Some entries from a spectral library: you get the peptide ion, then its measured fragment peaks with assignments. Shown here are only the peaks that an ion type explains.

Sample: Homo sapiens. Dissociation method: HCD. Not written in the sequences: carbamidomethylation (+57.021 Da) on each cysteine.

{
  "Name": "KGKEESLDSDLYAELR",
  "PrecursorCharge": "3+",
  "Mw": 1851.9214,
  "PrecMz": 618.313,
  "mz": [136.075, 158.091, 173.128, 175.119, 201.123, 203.065, 271.176, 288.202, 417.245, 444.223, 488.282, 536.744, 545.255, 572.302, 651.344, 764.427, 772.418, 879.458, 887.449, 966.482, 1081.511, 1089.502, 1202.589],
  "intensity": [5791, 890, 1321, 2559, 1676, 1025, 1080, 4758, 1945, 1382, 7705, 1070, 2072, 833, 10000, 3259, 1266, 1537, 919, 1653, 1327, 2786, 1021],
  "ann": ["imm Y", "y1-17", "internal SL-28", "y1", "internal SL", "internal DS", "y2-17", "y2", "y3", "b8^2+", "y4", "b10-17^2+", "b10^2+", "b5", "y5", "y6", "b7", "y7", "b8", "y8", "y9", "b10", "b11"]
}
Match probability: 99%

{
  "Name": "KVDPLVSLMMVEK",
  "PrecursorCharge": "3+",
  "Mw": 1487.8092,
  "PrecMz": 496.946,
  "mz": [129.103, 130.086, 147.113, 173.129, 201.125, 211.146, 235.094, 245.133, 258.146, 263.089, 276.157, 325.189, 326.172, 332.166, 343.199, 361.217, 362.158, 375.225, 425.242, 440.252, 463.206, 506.267, 525.342, 553.337, 637.307, 652.406, 721.431, 739.436, 750.394, 837.425, 936.491],
  "intensity": [2349, 788, 1580, 3190, 1411, 842, 764, 800, 1791, 1353, 2267, 1534, 1422, 1731, 2814, 769, 737, 3008, 909, 3190, 1186, 4307, 1621, 10000, 8106, 2446, 2073, 1550, 2441, 7059, 1279],
  "ann": ["y1-18", "y1-17", "y1", "internal SL-28", "internal SL", "b2-17", "internal MM-28", "internal LM", "y2-18", "internal MM", "y2", "b3-18", "b3-17", "internal SLM", "b3", "b7-18^2+", "internal MMV", "y3", "internal VDPL", "b4", "internal SLMM", "y4", "a5", "b5", "y5", "b6", "b7-18", "b7", "y6", "y7", "y8"]
}
Match probability: 99%